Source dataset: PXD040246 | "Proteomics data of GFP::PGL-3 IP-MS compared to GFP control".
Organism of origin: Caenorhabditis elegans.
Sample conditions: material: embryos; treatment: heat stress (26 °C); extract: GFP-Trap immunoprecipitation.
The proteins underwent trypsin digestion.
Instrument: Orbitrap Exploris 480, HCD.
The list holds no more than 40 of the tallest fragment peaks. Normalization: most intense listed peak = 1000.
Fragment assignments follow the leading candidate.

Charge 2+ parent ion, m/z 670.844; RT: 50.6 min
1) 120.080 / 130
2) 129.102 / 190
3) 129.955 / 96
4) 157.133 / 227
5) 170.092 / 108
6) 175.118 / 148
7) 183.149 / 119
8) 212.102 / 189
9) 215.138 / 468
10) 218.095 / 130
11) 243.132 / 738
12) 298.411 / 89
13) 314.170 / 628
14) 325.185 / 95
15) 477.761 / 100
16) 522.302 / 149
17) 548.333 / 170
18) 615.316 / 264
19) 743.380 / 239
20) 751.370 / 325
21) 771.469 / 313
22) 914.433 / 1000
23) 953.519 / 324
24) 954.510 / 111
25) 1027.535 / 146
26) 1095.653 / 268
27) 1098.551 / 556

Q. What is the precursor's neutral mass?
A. From (m/z − 1.00728) × 2 we get 1339.673 Da.

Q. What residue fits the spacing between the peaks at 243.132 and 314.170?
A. The observed gap, 71.038, agrees with the residue mass of alanine (A), 71.037.

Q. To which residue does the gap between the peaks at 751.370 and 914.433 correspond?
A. The gap amounts to 163.063; the matching residue is tyrosine (Y) at residue mass 163.063.

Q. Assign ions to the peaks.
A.
y(1) +R 175.118
y(4) +LFS 522.302
y(6) +ND 751.370
y(7) +Y 914.433
y(9) +AI 1098.551
b(2) +LE 243.132
b(3) +A 314.170
a(2) 215.138
F immonium 120.080

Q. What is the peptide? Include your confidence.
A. LEAIYNDLFSR
Confidence: 99%

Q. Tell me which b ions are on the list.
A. b2 and b3.